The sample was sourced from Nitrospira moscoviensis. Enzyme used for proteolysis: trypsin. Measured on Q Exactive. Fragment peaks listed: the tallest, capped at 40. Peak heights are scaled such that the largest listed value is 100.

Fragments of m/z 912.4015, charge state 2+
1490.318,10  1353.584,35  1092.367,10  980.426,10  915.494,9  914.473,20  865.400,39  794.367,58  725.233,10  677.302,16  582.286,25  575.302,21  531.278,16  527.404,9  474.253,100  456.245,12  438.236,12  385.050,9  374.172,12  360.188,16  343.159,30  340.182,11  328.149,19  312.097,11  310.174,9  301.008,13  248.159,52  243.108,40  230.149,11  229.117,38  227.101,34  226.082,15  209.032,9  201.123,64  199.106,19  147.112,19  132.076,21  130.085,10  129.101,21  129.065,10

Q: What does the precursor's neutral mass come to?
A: That works out to 1822.788 Da: (m/z − 1.00728) × 2.

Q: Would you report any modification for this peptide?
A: No.

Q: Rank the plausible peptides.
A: DLNQPEFDAPDGSQYK [near certain]

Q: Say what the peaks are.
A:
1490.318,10[none]  1353.584,35[y12]  1092.367,10[none]  980.426,10[y9]  915.494,9[none]  914.473,20[none]  865.400,39[y8]  794.367,58[y7]  725.233,10[none]  677.302,16[y12^2+]  582.286,25[y5]  575.302,21[none]  531.278,16[none]  527.404,9[none]  474.253,100[none]  456.245,12[none]  438.236,12[y3]  385.050,9[none]  374.172,12[none]  360.188,16[none]  343.159,30[b3]  340.182,11[none]  328.149,19[none]  312.097,11[none]  310.174,9[y2]  301.008,13[none]  248.159,52[none]  243.108,40[internal NQ]  230.149,11[none]  229.117,38[b2]  227.101,34[internal PE]  226.082,15[none]  209.032,9[none]  201.123,64[a2]  199.106,19[internal PE-CO]  147.112,19[y1]  132.076,21[none]  130.085,10[y1-NH3]  129.101,21[y1-H2O]  129.065,10[none]

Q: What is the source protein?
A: PorV/PorQ family protein (NITMOv2_2288, A0A0K2GCV8), residues 245 to 260.

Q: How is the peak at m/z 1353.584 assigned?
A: The peak at m/z 1353.584 is y12: the last 12 residues (PEFDAPDGSQYK), charge 1+.

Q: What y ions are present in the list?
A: y1, y2, y3, y5, y7, y8, y9 and y12.

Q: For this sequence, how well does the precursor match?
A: The m/z calculates to 912.4078, so the error is -6.9 ppm.